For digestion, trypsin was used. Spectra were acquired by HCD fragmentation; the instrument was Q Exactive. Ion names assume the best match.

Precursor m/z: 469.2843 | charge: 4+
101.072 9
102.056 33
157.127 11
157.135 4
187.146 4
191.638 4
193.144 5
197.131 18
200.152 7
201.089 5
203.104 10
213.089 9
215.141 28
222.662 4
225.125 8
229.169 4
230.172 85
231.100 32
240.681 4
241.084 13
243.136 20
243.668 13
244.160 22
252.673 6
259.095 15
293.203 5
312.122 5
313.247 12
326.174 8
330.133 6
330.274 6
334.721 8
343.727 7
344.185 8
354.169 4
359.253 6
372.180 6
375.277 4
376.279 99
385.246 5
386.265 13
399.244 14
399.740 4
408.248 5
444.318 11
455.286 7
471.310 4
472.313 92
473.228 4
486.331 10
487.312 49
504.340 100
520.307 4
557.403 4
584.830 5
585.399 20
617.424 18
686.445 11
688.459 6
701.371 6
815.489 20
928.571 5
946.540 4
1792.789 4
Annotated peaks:
101.072	imm(Q)
102.056	imm(E)
187.146	int(LT-CO)
197.131	int(LT-H2O)
201.089	int(EA)
203.104	int(TE-CO)
213.089	int(TE-H2O)
215.141	int(LT)
225.125	int(EL-H2O)
230.172	whole tag
231.100	int(TE)
241.084	int(EE-H2O)
243.136	int(EL)
244.160	y2-NH3(2+)
252.673	y2(2+)
259.095	int(EE)
293.203	b3(2+)
312.122	int(EEA-H2O)
326.174	int(LTE-H2O)
330.133	int(EEA)
334.721	b4-H2O(2+)
343.727	b4(2+)
344.185	int(LTE)
354.169	int(ELE-H2O)
359.253	y1-NH3
372.180	int(ELE)
376.279	y1
399.244	b5-H2O(2+)
408.248	b5(2+)
444.318	a2
455.286	b2-NH3
472.313	b2
473.228	int(TELE)
486.331	y2-H2O
487.312	y2-NH3
504.340	y2
520.307	b7-H2O(2+)
557.403	a3
584.830	b8-H2O(2+)
585.399	b3
617.424	y3
686.445	b4
688.459	y4
815.489	b5
928.571	b6
Top candidate: NK[TMT6plex]LTELEEALQK[TMT6plex] (prob. 99%)
Mods: a TMT 6/10/11-plex tag on K2 and a TMT 6/10/11-plex tag on K12
Mass error: +8.2 ppm
Explained intensity: 88%
Source protein: Keratin, type II cytoskeletal 5 (Krt5, Q922U2)
Position in protein: 424-435